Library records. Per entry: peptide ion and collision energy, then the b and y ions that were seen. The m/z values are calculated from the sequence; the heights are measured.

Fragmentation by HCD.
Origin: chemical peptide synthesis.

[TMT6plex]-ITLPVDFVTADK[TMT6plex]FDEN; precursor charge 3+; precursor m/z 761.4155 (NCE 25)
133.061 210 y1
262.103 100 y2
377.130 110 y3
524.199 150 y4
534.264 70 y7(2+)
557.386 400 b3
584.788 160 y8(2+)
634.322 70 y9(2+)
753.507 180 b5
868.534 999 b6
880.024 869 b12(2+)
881.457 190 y5
953.558 360 b13(2+)
996.484 360 y6
1011.072 290 b14(2+)
1015.603 430 b7
1067.521 270 y7
1075.593 170 b15(2+)
1114.671 170 b8
1168.568 410 y8

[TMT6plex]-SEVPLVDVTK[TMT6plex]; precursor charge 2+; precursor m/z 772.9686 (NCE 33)
317.202 110 b1
376.276 210 y1
446.245 799 b2
477.323 230 y2
500.816 30 y7(2+)
545.313 869 b3
576.392 430 y3
642.366 50 b4
691.419 240 y4
755.450 150 b5
790.487 140 y5
854.518 140 b6
903.571 50 y6
969.545 310 b7
1000.624 999 y7
1068.614 90 b8
1099.692 110 y8
1169.661 50 b9
1228.735 50 y9

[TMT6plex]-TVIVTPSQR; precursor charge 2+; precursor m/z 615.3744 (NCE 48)
175.119 629 y1
244.135 30 y4(2+)
303.178 90 y2
331.218 709 b1
390.210 30 y3
430.286 999 b2
487.262 250 y4
543.370 879 b3
588.310 80 y5
642.439 360 b4
687.378 80 y6
743.486 100 b5
800.462 80 y7
899.531 60 y8
1055.630 20 b8

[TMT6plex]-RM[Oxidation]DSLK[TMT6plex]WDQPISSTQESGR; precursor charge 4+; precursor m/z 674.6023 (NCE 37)
175.119 121 y1
193.639 22 b1(2+)
232.140 33 y2
267.157 11 b2(2+)
319.172 154 y3
324.670 165 b3(2+)
339.164 11 y6(2+)
386.271 22 b1
448.215 154 y4
464.600 11 b7(3+)
502.943 516 b8(3+)
531.265 33 y10(2+)
545.629 307 b9(3+)
576.274 154 y5
577.980 165 b10(3+)
603.357 22 b6(2+)
615.675 66 b11(3+)
644.685 22 b12(3+)
648.334 22 b3
654.348 77 y15(3+)
677.321 154 y6
696.397 22 b7(2+)
707.379 33 b14(3+)
753.911 198 b8(2+)
764.353 252 y7
817.940 198 b9(2+)
841.097 11 b18(3+)
848.450 22 b5
851.385 999 y8
866.466 22 b10(2+)
923.008 11 b11(2+)
924.476 22 y14(2+)
964.469 165 y9
1024.534 55 y16(2+)
1061.522 220 y10
1189.581 121 y11

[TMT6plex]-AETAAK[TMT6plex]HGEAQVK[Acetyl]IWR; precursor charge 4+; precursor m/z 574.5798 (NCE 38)
175.119 260 y1
301.207 50 b1
361.198 180 y2
389.901 230 b7(3+)
408.908 250 b8(3+)
430.250 80 b2
451.922 519 b9(3+)
474.282 200 y3
475.601 350 b10(3+)
515.818 999 b6(2+)
518.288 210 b11(3+)
531.298 90 b3
551.310 50 b12(3+)
584.348 270 b7(2+)
602.335 120 b4
612.859 40 b8(2+)
644.388 420 y4
673.372 70 b5
677.380 180 b9(2+)
712.899 120 b10(2+)
743.456 310 y5
776.928 150 b11(2+)
811.970 50 y11(2+)
826.462 60 b12(2+)
871.515 120 y6
942.552 160 y7
1071.595 70 y8
1128.616 120 y9

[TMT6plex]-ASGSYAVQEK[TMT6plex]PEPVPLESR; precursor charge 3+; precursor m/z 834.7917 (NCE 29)
175.119 133 y1
262.151 599 y2
301.207 200 b1
388.239 67 b2
532.293 67 b4
601.330 266 y5
690.906 333 y10(2+)
695.356 133 b5
740.414 999 b10(2+)
755.427 133 y11(2+)
766.393 266 b6
797.452 466 y7
819.457 133 y12(2+)
853.462 533 b12(2+)
865.462 200 b7
901.988 67 b13(2+)
904.509 67 y14(2+)
951.522 533 b14(2+)
993.520 133 b8
1023.547 932 y9
1058.068 67 y17(2+)
1101.584 133 y18(2+)
1121.112 333 b17(2+)
1122.563 266 b9
1164.628 200 b18(2+)
1380.805 67 y10